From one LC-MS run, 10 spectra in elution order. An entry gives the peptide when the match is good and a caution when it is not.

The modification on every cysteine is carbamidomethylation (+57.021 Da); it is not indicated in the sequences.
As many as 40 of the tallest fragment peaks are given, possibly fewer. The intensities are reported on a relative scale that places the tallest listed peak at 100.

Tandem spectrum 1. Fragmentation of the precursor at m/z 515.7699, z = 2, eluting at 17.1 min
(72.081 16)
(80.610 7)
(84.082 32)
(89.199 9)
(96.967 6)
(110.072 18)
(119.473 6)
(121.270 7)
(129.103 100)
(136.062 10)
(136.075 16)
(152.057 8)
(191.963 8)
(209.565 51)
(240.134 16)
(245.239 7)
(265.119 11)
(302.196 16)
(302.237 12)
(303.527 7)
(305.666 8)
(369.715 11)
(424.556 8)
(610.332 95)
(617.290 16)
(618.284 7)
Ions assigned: no assignments
Rank 1: not identified

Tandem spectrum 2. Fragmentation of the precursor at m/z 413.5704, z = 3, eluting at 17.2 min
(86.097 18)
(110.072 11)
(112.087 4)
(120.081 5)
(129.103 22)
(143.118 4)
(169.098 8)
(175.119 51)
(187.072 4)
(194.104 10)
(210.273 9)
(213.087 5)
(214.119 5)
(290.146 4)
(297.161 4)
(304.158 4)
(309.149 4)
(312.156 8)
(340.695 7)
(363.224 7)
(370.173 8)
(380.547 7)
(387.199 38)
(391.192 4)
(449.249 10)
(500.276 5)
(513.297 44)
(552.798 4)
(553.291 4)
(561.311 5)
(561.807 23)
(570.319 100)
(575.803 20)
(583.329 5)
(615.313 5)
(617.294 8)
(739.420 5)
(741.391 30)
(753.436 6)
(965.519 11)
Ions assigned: no assignments
Rank 1: unknown

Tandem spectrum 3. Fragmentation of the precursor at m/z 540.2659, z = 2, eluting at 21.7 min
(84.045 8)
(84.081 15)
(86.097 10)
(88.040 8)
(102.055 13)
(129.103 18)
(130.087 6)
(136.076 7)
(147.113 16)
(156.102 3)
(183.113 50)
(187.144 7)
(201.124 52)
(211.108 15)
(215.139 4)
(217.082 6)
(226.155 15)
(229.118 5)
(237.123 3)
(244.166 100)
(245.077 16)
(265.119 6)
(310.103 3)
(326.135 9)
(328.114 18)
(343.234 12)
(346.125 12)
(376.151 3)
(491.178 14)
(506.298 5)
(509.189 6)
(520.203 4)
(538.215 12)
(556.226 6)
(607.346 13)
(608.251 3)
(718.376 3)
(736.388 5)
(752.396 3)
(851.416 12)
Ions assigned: no assignments
Rank 1: no reliable match

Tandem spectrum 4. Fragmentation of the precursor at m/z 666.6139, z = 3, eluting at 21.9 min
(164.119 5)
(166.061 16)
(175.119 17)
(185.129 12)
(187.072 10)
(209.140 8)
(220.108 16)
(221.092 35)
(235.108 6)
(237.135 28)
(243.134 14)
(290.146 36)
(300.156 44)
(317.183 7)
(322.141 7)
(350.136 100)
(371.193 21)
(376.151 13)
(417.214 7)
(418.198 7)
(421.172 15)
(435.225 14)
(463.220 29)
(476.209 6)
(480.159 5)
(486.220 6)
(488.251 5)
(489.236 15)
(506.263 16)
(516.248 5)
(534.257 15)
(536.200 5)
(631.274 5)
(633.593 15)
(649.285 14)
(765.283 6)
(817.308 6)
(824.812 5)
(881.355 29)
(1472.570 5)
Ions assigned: no assignments
Rank 1: not identified

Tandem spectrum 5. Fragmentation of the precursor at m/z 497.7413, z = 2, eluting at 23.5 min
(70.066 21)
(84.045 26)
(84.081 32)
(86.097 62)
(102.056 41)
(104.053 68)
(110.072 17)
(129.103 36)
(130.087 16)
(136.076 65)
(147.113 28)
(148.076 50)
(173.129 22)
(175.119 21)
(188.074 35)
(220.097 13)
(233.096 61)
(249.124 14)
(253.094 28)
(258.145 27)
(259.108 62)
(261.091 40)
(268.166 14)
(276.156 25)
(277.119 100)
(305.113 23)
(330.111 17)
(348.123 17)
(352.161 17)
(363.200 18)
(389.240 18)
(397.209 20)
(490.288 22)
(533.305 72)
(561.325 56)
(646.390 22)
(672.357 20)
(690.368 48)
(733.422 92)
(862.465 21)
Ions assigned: no assignments
Rank 1: no confident match

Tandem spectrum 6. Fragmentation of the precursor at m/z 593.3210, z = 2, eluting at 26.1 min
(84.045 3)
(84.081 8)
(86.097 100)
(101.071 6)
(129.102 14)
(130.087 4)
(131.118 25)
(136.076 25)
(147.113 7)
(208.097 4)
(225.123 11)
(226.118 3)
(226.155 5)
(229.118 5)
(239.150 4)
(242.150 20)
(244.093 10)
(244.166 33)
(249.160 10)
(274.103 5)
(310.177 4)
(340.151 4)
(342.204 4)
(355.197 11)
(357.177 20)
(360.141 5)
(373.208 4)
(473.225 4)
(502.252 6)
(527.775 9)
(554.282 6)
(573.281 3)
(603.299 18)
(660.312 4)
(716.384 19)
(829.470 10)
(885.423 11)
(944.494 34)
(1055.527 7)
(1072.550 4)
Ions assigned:
84.045 → immonium E-H2O
84.081 → immonium K-NH3
86.097 → immonium L/I
101.071 → immonium Q
129.102 → y1-H2O
130.087 → y1-NH3
147.113 → y1
225.123 → b2-NH3
226.155 → y2-H2O
229.118 → internal DI
242.150 → b2
244.093 → internal QD
244.166 → y2
340.151 → b3-NH3
342.204 → internal DIL
355.197 → y3-H2O
357.177 → b3
360.141 → internal TEE
373.208 → y3
473.225 → internal LTEE
502.252 → y4
527.775 → y9-H2O(2+)
603.299 → y5
716.384 → y6
829.470 → y7
944.494 → y8
1055.527 → y9-NH3
1072.550 → y9
Rank 1: IQDILTEEPK (99%)
Precursor error: -1.2 ppm; Cleavages seen: 9 of 9; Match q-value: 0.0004; Residues the ladder does not order: none

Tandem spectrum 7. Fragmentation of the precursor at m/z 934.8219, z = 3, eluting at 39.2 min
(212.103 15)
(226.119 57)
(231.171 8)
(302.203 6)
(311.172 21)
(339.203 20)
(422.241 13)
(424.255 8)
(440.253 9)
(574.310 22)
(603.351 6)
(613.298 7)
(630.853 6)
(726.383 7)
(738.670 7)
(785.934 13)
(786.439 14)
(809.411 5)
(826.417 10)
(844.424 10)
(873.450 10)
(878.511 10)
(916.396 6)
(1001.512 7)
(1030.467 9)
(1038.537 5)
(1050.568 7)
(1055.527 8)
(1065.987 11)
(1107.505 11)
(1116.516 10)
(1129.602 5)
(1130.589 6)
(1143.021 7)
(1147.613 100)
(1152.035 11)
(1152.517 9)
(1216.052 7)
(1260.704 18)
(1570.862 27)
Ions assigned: no assignments
Rank 1: no confident match

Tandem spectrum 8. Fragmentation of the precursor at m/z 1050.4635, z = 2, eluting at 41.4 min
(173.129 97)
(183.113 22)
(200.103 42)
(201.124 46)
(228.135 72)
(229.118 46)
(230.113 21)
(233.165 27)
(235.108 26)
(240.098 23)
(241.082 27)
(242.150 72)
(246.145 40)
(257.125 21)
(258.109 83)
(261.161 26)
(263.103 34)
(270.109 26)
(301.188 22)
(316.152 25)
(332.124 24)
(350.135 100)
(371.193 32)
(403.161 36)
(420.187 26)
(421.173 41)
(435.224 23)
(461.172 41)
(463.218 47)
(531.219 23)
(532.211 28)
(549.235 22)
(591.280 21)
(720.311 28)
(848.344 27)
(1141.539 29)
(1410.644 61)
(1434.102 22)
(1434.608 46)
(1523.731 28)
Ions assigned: no assignments
Rank 1: no peptide assigned

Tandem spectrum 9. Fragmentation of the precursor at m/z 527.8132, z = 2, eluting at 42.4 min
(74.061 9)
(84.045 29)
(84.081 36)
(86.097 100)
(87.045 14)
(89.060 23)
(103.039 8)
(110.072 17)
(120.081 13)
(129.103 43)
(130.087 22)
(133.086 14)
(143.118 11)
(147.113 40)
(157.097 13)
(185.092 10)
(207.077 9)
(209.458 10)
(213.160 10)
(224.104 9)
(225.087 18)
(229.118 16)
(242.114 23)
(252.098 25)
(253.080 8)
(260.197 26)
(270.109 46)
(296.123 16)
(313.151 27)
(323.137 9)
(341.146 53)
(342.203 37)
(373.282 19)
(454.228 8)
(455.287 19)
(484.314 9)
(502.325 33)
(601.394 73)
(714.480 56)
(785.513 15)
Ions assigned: no assignments
Rank 1: no reliable match

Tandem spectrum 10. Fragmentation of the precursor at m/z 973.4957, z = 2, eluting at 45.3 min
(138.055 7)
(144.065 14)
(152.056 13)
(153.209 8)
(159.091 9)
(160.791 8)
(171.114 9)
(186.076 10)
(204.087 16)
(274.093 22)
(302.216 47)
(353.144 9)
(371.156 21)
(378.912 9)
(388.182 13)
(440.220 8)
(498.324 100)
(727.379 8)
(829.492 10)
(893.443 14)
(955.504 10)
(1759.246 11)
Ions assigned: no assignments
Rank 1: no confident match

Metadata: The sample originates from Ursus arctos arctos. EDTA plasma denatured with deoxycholate, reduced, alkylated, 50K MWCO filtration, permeate trypsin digested, StageTip desalted; nanoLC (C18, 60 min gradient) Q Exactive HF, data-dependent top-20 HCD, positive mode. Conditions of this sample: material: blood plasma (EDTA); extract: 50K MWCO filter permeate. Protein digestion was performed with trypsin. Peptides were fragmented with HCD and the spectra were recorded on Q Exactive HF.